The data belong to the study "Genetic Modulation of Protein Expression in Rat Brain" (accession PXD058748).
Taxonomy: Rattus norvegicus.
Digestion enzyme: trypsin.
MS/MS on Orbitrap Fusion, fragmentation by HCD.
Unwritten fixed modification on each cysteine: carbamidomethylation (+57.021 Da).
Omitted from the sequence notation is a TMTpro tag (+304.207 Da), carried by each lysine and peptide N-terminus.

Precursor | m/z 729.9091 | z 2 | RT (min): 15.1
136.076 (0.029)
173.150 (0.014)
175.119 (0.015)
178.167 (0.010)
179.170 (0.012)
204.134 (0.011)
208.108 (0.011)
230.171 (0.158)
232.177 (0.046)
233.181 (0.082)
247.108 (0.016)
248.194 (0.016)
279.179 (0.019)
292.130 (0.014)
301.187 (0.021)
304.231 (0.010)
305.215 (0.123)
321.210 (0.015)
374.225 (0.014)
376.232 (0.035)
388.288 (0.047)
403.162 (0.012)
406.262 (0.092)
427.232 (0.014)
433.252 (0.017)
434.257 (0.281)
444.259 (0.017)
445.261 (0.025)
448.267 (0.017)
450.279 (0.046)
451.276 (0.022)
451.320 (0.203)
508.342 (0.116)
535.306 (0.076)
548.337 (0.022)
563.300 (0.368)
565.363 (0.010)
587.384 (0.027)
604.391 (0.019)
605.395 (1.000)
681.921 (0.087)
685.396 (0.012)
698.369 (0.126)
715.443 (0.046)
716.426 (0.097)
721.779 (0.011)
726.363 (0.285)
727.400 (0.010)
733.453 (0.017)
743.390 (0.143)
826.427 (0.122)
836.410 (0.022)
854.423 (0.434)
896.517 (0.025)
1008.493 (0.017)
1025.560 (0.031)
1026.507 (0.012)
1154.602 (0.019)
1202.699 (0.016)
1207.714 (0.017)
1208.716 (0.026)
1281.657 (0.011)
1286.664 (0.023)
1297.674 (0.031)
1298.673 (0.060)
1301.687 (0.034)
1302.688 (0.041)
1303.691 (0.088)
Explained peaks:
- 451.32: y1
- 508.34: y2
- 605.40: y3
- 733.45: y4
- 896.52: y5
- 1025.56: y6
- 434.26: b1
- 563.30: b2
- 726.36: b3
- 854.42: b4
- 1008.49: b6
- 587.38: y3-H2O
- 715.44: y4-H2O
- 716.43: y4-NH3
- 836.41: b4-H2O
- 406.26: a1
- 535.31: a2
- 698.37: a3
- 826.43: a4
- 292.13: internal-YQ
- 136.08: immonium Y
- 305.22: intact tag
Best hit: EEYQPGK [99%]
Mods: only the fixed ones; Chemical formula: C53[13C]14H105N11[15N]4O20; Calculated monoisotopic mass: 1457.8011 Da; Matched intensity: 72%; Cleavages seen: 6 of 6